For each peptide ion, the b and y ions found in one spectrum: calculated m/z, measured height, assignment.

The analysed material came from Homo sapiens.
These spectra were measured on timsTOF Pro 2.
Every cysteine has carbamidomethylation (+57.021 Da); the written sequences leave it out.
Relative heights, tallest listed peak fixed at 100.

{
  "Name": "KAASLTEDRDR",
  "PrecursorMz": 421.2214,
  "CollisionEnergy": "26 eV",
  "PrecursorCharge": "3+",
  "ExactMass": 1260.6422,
  "Mz": [223.627,281.141,290.146,345.662,396.186,446.247,452.728,496.244,531.762,544.273,561.274,567.281,690.317,791.364,816.410,904.448],
  "rel_int": [24,19,21,21,4,10,17,54,68,14,8,100,20,17,16,15],
  "label": ["y3^2","y4^2","y2","y5^2","y6^2","y3","y7^2","y8^2","y9^2","b10^2","y4","y10^2","y5","y6","b8","y7"]
}

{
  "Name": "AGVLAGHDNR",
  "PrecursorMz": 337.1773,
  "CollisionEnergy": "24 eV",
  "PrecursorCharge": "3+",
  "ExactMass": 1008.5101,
  "Mz": [289.162,299.638,335.157,404.189,541.248,598.269,669.306,782.390],
  "rel_int": [35,95,100,55,72,74,98,78],
  "label": ["y2","y5^2","y6^2","y3","y4","y5","y6","y7"]
}

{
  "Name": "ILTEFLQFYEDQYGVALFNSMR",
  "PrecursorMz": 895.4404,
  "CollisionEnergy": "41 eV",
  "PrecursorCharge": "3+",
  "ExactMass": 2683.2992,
  "Mz": [328.223,393.191,457.266,507.234,604.334,654.303,717.418,767.387,838.424,845.477,994.514,1155.609,1157.577,1284.651,1399.678,1400.663,1527.737,1690.800,1692.769],
  "rel_int": [7,63,41,20,10,49,16,67,100,22,14,17,9,15,16,30,45,7,8],
  "label": ["b3","y3","b4","y4","b5","y5","b6","y6","y7","b7","y9","b9","y10","b10","b11","y12","b12","b13","y14"]
}

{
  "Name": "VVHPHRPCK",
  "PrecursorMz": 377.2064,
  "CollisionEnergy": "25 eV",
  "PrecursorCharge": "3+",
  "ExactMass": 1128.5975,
  "Mz": [307.143,336.203,349.182,397.708,404.196,412.238,466.238,515.772,560.297,697.356,794.409,931.468],
  "rel_int": [19,13,58,57,65,10,34,15,29,28,100,13],
  "label": ["y2","b3","y5^2","y6^2","y3","b7^2","y7^2","y8^2","y4","y5","y6","y7"]
}

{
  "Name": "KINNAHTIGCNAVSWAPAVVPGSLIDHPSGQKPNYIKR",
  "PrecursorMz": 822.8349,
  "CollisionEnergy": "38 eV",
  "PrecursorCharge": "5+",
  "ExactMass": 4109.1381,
  "Mz": [612.301,644.362,697.354,740.870,790.457,869.428,883.489,953.473,1003.007,1004.042,1053.576,1138.629,1173.095],
  "rel_int": [38,77,94,83,36,42,78,19,44,100,56,67,16],
  "label": ["b11^2","y11^2","b13^2","b14^2","y6","b16^2","y15^2","b18^2","b19^2","y18^2","y19^2","y21^2","b23^2"]
}

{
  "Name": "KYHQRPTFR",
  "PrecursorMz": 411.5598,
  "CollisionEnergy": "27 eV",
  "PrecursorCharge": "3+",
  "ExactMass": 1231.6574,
  "Mz": [212.121,215.116,279.145,322.187,338.698,357.196,402.727,405.722,423.235,429.224,471.257,520.288,552.789,557.283,676.389,804.448],
  "rel_int": [3,4,4,19,13,8,26,8,3,2,85,40,100,13,13,2],
  "label": ["y3^2","b3^2","b4^2","y2","y5^2","b5^2","y6^2","b6^2","y3","b3","y7^2","y4","y8^2","b4","y5","y6"]
}

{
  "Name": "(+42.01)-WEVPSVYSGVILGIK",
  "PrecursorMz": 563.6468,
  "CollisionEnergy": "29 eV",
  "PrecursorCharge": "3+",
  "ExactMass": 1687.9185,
  "Mz": [430.302,543.386],
  "rel_int": [100,77],
  "label": ["y4","y5"]
}

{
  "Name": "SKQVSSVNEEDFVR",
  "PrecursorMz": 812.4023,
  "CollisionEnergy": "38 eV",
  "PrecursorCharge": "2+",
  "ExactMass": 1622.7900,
  "Mz": [216.134,274.187,344.193,421.256,443.261,530.293,536.283,617.325,665.325,716.394,794.368,908.411,1007.479,1088.522,1094.511,1181.543,1203.549,1280.612,1408.670,1449.686],
  "rel_int": [60,42,94,63,59,22,8,59,40,9,33,100,50,11,70,57,9,92,10,13],
  "label": ["b2","y2","b3","y3","b4","b5","y4","b6","y5","b7","y6","y7","y8","b10","y9","y10","b11","y11","y12","b13"]
}